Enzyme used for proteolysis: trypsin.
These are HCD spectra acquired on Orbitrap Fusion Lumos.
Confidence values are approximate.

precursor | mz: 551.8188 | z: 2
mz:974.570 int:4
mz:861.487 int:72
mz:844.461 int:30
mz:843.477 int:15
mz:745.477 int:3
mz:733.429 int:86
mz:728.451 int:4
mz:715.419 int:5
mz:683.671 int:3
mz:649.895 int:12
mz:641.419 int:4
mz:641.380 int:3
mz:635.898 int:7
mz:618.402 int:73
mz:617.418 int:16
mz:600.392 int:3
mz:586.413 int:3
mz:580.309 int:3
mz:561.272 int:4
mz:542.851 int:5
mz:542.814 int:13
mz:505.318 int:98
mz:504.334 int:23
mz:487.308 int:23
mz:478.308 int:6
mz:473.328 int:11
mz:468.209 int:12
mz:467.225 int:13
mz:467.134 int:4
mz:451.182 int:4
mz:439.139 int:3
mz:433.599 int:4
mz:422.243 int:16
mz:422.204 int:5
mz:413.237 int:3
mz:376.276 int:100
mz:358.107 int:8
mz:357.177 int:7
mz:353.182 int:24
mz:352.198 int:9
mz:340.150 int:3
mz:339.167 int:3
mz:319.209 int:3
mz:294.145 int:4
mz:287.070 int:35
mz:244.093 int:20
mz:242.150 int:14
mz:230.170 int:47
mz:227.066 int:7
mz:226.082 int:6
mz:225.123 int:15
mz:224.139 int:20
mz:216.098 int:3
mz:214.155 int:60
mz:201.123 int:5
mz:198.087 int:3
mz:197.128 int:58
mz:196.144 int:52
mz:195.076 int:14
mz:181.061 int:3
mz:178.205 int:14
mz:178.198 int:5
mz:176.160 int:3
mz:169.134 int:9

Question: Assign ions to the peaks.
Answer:
| m/z | ion |
|---|---|
| 376.28 | y1 |
| 505.32 | y2 |
| 618.40 | y3 |
| 733.43 | y4 |
| 861.49 | y5 |
| 974.57 | y6 |
| 242.15 | b2 |
| 487.31 | y2-H2O |
| 600.39 | y3-H2O |
| 715.42 | y4-H2O |
| 843.48 | y5-H2O |
| 844.46 | y5-NH3 |
| 422.24 | y5-H2O++ |
| 224.14 | b2-H2O |
| 225.12 | b2-NH3 |
| 352.20 | b3-H2O |
| 353.18 | b3-NH3 |
| 467.23 | b4-H2O |
| 468.21 | b4-NH3 |
| 580.31 | b5-H2O |
| 214.16 | a2 |
| 542.81 | prec-H2O++ |
| 216.10 | int QD-CO |
| 244.09 | int QD |
| 357.18 | int IQD |
| 230.17 | intact tag |

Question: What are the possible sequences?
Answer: QIQDLEK(tmt), probability 0.98

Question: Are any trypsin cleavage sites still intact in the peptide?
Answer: No, none.

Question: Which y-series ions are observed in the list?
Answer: y1, y2, y3, y4, y5 and y6.